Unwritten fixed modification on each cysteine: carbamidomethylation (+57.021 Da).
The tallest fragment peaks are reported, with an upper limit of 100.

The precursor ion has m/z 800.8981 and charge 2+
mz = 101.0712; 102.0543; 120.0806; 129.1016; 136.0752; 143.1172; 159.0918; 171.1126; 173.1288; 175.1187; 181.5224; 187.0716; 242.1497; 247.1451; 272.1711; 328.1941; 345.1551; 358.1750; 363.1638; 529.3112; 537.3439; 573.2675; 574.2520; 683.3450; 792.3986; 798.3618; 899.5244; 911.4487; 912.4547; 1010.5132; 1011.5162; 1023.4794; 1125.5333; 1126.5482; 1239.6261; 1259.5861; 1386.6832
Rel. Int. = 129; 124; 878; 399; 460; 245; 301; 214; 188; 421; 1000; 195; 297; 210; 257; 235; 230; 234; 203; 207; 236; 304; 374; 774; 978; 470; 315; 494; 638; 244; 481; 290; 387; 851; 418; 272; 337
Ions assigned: 792.3986 precursor-NH3++ | 120.0806 imm. F | 683.3450 y5 | 911.4487 y7 | 798.3618 y6 | 175.1187 y1 | 1125.5333 y9 | 574.2520 b5-NH3 | 573.2675 b5-H2O | 159.0918 imm. W | 1010.5132 y8 | 345.1551 b3-H2O | 363.1638 b3 | 101.0712 a1
Best hit: QSFLDVLDWGHQR
Match probability: 0.99
Modified residues: none
Chemical formula: C72H105N21O21
Monoisotopic mass: 1599.7794 Da
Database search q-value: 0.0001
Organism: Toxoplasma gondii
Stretches of unproven order: Q1-F3, W9-Q12

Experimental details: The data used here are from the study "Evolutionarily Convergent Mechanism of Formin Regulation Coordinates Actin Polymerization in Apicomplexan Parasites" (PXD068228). Derived from Toxoplasma gondii ME49. The sample: strain: ME49; extract: in-gel tryptic digest. enzyme=trypsin. Spectra were acquired on Orbitrap Eclipse.